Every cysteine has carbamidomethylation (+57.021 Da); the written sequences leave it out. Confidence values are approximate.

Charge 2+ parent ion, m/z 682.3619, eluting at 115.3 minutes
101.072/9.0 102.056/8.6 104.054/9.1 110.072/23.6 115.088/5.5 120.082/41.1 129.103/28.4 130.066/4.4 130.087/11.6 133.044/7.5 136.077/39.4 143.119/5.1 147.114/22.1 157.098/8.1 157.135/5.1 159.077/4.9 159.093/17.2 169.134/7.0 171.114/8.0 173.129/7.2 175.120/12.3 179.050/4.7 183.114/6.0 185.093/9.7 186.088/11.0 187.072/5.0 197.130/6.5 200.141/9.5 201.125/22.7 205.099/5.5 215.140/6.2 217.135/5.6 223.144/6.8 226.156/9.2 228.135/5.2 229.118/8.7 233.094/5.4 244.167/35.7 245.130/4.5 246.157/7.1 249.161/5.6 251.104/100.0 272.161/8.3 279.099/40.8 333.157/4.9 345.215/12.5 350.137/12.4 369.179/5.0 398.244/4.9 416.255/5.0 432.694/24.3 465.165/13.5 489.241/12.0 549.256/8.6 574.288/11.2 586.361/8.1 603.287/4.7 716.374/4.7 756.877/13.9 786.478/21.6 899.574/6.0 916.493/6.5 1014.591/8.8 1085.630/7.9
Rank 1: DYADISIAVATPK
Match confidence: 99%
Mods: none; Formula: C61H98N14O21; Theoretical neutral mass: 1362.7031 Da; Intensity explained: 56%; Bonds covered: 9 of 12; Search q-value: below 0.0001; Residues the ladder does not order: D1-Y2, S6-I7, A8-V9
Ions assigned: 129.103 is y1-H2O, 130.087 is y1-NH3, 136.077 is Imm-Y, 143.119 is int AV-CO, 147.114 is y1, 159.077 is int AD-CO, 171.114 is int AV, 173.129 is int IS-CO, 183.114 is int IS-H2O, 187.072 is int AD, 201.125 is int IS, 226.156 is y2-H2O, 229.118 is int DI, 244.167 is y2, 251.104 is a2, 272.161 is int SIA, 279.099 is b2, 345.215 is y3, 350.137 is b3, 398.244 is y4-H2O, 416.255 is y4, 465.165 is b4, 586.361 is y6, 786.478 is y8, 1014.591 is y10, 1085.630 is y11

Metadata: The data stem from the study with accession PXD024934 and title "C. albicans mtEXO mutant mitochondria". The sample was obtained from Candida albicans. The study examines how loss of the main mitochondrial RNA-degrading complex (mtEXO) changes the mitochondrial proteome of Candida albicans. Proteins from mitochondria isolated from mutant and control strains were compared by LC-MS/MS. Conditions of this sample: material: isolated mitochondria; extract: FASP trypsin digest. Enzymatic digestion was performed using trypsin. MS instrument: LTQ Orbitrap Elite | fragmentation: HCD.